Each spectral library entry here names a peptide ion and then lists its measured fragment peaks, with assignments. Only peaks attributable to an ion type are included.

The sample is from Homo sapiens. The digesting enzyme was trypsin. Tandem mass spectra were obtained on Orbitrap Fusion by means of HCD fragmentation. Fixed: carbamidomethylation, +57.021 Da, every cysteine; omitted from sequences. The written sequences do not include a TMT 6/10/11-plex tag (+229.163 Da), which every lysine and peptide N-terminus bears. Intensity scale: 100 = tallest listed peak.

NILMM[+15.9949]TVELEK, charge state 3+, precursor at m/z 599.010
104.053 7 Imm-M
173.128 7 internal-TV-CO
201.123 5 internal-TV
230.170 23 cleaved tag
231.080 16 internal-M[+15.9949]T-H2O
249.091 5 internal-M[+15.9949]T
344.212 5 b(1)
376.275 61 y(1)
429.302 5 a(2)
457.297 25 b(2)
487.308 10 y(2)-H2O
505.318 62 y(2)
570.381 88 b(3)
618.403 62 y(3)
701.422 86 b(4)
729.434 17 y(4)-H2O
747.445 100 y(4)
784.461 8 b(5)-CH4SO
846.514 12 y(5)
848.455 22 b(5)
931.495 22 b(6)-H2O
947.564 7 y(6)
949.503 20 b(6)
1177.618 6 b(8)
Posterior probability: 0.99

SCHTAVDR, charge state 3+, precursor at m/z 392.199
110.071 100 Imm-H
112.087 6 Imm-R-NH3
133.043 3 Imm-C(cam)
158.092 6 y(1)-NH3
175.119 45 y(1)
230.170 73 cleaved tag
273.119 11 y(2)-NH3
317.202 10 b(1)
340.677 4 y(6)-H2O(2+)
349.168 4 b(4)-H2O(2+)
386.196 13 prec-H2O(3+)
389.214 10 y(3)
449.238 15 a(2)
460.252 17 y(4)
477.233 24 b(2)
543.293 4 y(5)-H2O
561.299 15 y(5)
Posterior probability: 0.99

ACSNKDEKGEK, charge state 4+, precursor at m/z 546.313
230.170 28 cleaved tag
376.275 7 y(1)
460.303 8 y(4)(2+)
507.645 5 y(7)(3+)
510.289 5 b(5)(2+)
515.822 4 y(5)-H2O(2+)
524.824 89 y(5)(2+)
540.973 5 b(8)(3+)
541.811 10 prec-H2O(4+)
542.059 21 prec-NH3(4+)
542.310 12 prec-NH3(4+) M+1
567.802 100 b(6)(2+)
573.829 4 y(6)-NH3(2+)
582.338 9 y(6)(2+)
628.015 8 y(10)(3+)
632.324 6 b(7)(2+)
Posterior probability: 0.99

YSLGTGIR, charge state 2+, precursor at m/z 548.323
112.087 7 Imm-R-NH3
136.076 6 Imm-Y
158.092 23 y(1)-NH3
175.119 82 y(1)
230.170 80 cleaved tag
271.177 8 y(2)-NH3
328.197 11 y(3)-NH3
365.238 18 a(1)
393.233 22 b(1)
480.266 19 b(2)
503.294 14 y(5)
539.317 27 prec-H2O(2+)
565.357 7 a(3)
593.351 23 b(3)
616.381 10 y(6)
650.371 20 b(4)
703.411 43 y(7)
723.426 9 a(5)
751.420 26 b(5)
790.428 9 b(6)-H2O
808.441 100 b(6)
893.532 14 a(7)
921.525 24 b(7)
Posterior probability: 0.99

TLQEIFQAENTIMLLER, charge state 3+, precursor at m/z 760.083
101.071 6 Imm-Q
102.055 4 Imm-E
120.081 40 Imm-F
175.119 11 y(1)
200.103 3 internal-QA
201.087 3 internal-AE
216.098 4 internal-NT
230.170 2 cleaved tag
245.132 2 internal-IM
276.134 16 internal-FQ
287.135 2 y(2)-NH3
304.161 7 y(2)
331.218 3 b(1)
347.171 3 internal-FQA
400.219 2 y(3)-NH3
416.178 2 internal-AENT
417.245 9 y(3)
444.302 9 b(2)
530.330 11 y(4)
572.361 20 b(3)
661.371 29 y(5)
673.408 8 a(4)
701.403 100 b(4)
774.455 20 y(6)
786.495 9 a(5)
814.488 84 b(5)
875.503 15 y(7)
933.561 4 a(6)
961.557 29 b(6)
971.537 3 y(8)-H2O
972.521 8 y(8)-NH3
989.546 27 y(8)
1089.614 12 b(7)
1100.576 5 y(9)-H2O
1101.567 7 y(9)-NH3
1118.587 25 y(9)
1160.652 6 b(8)
1171.617 3 y(10)-H2O
1172.602 10 y(10)-NH3
1189.625 32 y(10)
1289.693 5 b(9)
1299.674 3 y(11)-H2O
1300.661 8 y(11)-NH3
1317.682 10 y(11)
1447.734 2 y(12)-NH3
1464.754 7 y(12)
Posterior probability: 0.99